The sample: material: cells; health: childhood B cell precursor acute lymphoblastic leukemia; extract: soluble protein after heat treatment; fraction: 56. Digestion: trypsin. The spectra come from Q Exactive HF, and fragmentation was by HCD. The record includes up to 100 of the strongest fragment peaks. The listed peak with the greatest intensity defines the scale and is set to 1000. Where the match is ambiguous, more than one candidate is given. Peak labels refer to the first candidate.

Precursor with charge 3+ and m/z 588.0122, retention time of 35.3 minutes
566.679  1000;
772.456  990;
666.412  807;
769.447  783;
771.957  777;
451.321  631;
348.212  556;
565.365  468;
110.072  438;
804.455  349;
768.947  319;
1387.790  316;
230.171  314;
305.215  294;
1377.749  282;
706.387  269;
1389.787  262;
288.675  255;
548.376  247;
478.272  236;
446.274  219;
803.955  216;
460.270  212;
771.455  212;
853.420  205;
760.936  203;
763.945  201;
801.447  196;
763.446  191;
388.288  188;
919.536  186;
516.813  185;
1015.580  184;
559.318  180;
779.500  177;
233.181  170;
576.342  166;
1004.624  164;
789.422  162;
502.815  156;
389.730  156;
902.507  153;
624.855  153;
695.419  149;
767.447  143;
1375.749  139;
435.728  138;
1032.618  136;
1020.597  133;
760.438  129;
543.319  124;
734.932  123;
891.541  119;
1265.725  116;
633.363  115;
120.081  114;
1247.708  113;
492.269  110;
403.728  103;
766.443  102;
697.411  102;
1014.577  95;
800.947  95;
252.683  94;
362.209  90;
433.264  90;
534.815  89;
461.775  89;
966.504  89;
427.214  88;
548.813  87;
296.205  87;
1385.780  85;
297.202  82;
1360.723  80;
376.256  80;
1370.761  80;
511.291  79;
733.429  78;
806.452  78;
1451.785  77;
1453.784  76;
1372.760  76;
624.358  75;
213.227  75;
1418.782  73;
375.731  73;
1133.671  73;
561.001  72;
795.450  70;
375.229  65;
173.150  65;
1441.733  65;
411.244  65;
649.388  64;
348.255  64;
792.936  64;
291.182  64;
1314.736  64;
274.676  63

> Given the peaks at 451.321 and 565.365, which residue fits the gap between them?
Taking the difference yields 114.044, in agreement with asparagine (N), residue mass 114.043.

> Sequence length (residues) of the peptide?
The peptide is 9 residues long.

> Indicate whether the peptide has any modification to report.
Affirmative: a TMTpro tag on the N-terminus, oxidation on M4 and a TMTpro tag on K9.

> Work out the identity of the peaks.
451.321 [y1], 565.365 [y2], 666.412 [y3], 779.500 [y4], 576.342 [b2], 288.675 [b2^2+], 362.209 [b3^2+], 435.728 [b4^2+], 492.269 [b5^2+], 548.813 [b6^2+], 649.388 [y3-NH3], 559.318 [b2-NH3], 706.387 [b3-NH3], 806.452 [b4-CH4SO], 853.420 [b4-NH3], 427.214 [b4-NH3^2+], 919.536 [b5-CH4SO], 966.504 [b5-NH3], 1032.618 [b6-CH4SO], 1133.671 [b7-CH4SO], 1247.708 [b8-CH4SO], 695.419 [a3], 566.679 [p-CH4SO^3+], 120.081 [imm. F], 305.215 [intact tag]

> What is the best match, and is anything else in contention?
[TMTpro]-RDFM[Oxidation]LITNK[TMTpro] (99%)

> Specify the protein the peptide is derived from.
Protein Churchill (CHURC1, Q8WUH1), residues 36 to 44.

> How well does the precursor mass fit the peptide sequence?
Theory gives m/z 588.0108; the error is then +2.5 ppm.

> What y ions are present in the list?
y1, y2, y3 and y4.

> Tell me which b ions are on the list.
b2, b3, b4, b5 and b6.